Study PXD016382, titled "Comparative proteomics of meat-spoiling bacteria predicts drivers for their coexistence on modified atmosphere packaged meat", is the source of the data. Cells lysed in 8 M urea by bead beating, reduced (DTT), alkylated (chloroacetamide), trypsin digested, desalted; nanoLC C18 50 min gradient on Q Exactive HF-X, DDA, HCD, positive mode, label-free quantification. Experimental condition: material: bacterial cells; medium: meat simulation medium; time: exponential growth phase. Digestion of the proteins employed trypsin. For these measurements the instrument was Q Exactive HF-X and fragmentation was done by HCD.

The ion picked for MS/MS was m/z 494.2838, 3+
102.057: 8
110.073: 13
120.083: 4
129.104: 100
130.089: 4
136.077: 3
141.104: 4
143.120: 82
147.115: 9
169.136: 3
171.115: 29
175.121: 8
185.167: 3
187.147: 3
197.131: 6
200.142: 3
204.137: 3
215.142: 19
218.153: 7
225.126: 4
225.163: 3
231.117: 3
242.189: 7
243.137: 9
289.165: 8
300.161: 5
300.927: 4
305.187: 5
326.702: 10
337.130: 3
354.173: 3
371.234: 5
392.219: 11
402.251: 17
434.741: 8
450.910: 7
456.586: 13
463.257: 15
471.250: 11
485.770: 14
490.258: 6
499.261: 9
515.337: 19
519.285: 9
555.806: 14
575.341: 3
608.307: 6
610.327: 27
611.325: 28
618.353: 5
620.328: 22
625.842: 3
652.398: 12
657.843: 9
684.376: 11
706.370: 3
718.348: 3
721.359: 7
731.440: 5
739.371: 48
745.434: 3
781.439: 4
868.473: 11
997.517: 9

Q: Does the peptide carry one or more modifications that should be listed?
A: Negative.

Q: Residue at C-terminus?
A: R = arginine.

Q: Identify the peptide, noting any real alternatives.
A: LKELESEHLINR (almost certain)

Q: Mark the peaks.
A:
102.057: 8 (E immonium)
110.073: 13 (H immonium)
120.083: 4 (unassigned)
129.104: 100 (unassigned)
130.089: 4 (unassigned)
136.077: 3 (unassigned)
141.104: 4 (unassigned)
143.120: 82 (unassigned)
147.115: 9 (unassigned)
169.136: 3 (unassigned)
171.115: 29 (unassigned)
175.121: 8 (y1)
185.167: 3 (unassigned)
187.147: 3 (unassigned)
197.131: 6 (unassigned)
200.142: 3 (unassigned)
204.137: 3 (unassigned)
215.142: 19 (unassigned)
218.153: 7 (unassigned)
225.126: 4 (unassigned)
225.163: 3 (b2-17)
231.117: 3 (unassigned)
242.189: 7 (b2)
243.137: 9 (unassigned)
289.165: 8 (y2)
300.161: 5 (unassigned)
300.927: 4 (unassigned)
305.187: 5 (unassigned)
326.702: 10 (y5^2+)
337.130: 3 (unassigned)
354.173: 3 (unassigned)
371.234: 5 (b3)
392.219: 11 (unassigned)
402.251: 17 (y3)
434.741: 8 (y7^2+)
450.910: 7 (unassigned)
456.586: 13 (y11^3+)
463.257: 15 (unassigned)
471.250: 11 (unassigned)
485.770: 14 (unassigned)
490.258: 6 (y8-18^2+)
499.261: 9 (y8^2+)
515.337: 19 (y4)
519.285: 9 (unassigned)
555.806: 14 (y9^2+)
575.341: 3 (unassigned)
608.307: 6 (unassigned)
610.327: 27 (unassigned)
611.325: 28 (y10-18^2+)
618.353: 5 (unassigned)
620.328: 22 (y10^2+)
625.842: 3 (unassigned)
652.398: 12 (y5)
657.843: 9 (unassigned)
684.376: 11 (y11^2+)
706.370: 3 (unassigned)
718.348: 3 (unassigned)
721.359: 7 (unassigned)
731.440: 5 (unassigned)
739.371: 48 (unassigned)
745.434: 3 (unassigned)
781.439: 4 (y6)
868.473: 11 (y7)
997.517: 9 (y8)